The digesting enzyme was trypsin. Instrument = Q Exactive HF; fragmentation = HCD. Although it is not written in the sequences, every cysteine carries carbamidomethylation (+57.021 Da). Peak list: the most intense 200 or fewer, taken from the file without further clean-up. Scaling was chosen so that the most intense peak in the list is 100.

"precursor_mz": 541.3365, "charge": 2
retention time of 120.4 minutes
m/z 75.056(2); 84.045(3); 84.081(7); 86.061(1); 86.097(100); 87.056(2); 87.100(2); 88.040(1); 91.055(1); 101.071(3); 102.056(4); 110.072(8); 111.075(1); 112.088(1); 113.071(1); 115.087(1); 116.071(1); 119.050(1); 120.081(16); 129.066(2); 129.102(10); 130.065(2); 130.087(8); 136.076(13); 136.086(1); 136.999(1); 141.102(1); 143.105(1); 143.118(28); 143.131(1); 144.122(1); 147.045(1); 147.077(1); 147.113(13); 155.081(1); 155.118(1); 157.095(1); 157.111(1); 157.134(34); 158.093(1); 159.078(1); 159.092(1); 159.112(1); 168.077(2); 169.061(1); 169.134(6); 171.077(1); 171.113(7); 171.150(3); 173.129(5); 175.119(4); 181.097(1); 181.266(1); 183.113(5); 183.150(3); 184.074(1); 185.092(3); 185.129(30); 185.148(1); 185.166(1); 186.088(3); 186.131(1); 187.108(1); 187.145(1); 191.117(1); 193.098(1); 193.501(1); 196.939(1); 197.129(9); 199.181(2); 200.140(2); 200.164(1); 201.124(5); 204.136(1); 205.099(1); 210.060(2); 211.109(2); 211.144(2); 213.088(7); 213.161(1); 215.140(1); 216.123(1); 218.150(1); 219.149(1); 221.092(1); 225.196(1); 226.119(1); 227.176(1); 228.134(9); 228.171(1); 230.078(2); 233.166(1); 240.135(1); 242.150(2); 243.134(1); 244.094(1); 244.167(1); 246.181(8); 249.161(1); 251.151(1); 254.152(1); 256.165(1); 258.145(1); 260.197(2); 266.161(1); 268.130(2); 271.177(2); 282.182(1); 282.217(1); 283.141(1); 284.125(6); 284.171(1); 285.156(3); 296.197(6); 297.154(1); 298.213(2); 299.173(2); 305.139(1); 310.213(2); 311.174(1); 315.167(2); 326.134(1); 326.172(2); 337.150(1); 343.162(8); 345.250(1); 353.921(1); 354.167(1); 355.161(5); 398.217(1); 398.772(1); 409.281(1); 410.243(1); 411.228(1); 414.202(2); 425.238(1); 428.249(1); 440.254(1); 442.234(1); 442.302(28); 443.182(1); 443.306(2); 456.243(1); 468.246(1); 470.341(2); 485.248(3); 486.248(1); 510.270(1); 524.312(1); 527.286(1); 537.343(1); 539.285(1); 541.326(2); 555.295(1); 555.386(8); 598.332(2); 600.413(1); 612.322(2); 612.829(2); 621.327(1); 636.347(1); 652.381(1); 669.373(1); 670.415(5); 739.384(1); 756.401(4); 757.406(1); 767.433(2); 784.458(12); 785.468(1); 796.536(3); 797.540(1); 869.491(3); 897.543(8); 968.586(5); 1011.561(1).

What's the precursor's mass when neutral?
Mass (neutral) 1080.658 Da, computed as (m/z − 1.00728) × 2.

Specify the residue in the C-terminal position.
K, lysine.

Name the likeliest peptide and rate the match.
{"IALNDLPVVK": 0.99}

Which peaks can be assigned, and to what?
84.081	Imm-K-NH3
86.097	Imm-L/I
87.056	Imm-N
87.100	Imm-L/I M+1
88.040	Imm-D
129.102	y1-H2O
130.087	y1-NH3
147.113	y1
157.134	a2
169.134	int. PV-CO
183.150	int. LP-CO
185.129	b2
197.129	int. PV
200.140	int. LN-CO
211.144	int. LP
228.134	int. LN
228.171	y2-H2O
230.078	int. ND
246.181	y2
296.197	int. PVV
298.213	b3
299.173	int. ALN
310.213	int. LPV
326.172	int. DLP
343.162	int. LND
345.250	y3
409.281	int. LPVV
414.202	int. ALND
425.238	int. DLPV
442.302	y4
443.306	y4 M+1
456.243	int. LNDL
527.286	b5
555.386	y5
670.415	y6
767.433	y7-NH3
784.458	y7
785.468	y7 M+1
897.543	y8
968.586	y9

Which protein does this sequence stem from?
Sister chromatid cohesion protein DCC1 (dscc-1, O44992, Caenorhabditis elegans), residues 230 to 239.

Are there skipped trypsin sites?
None.

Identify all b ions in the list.
b2, b3 and b5.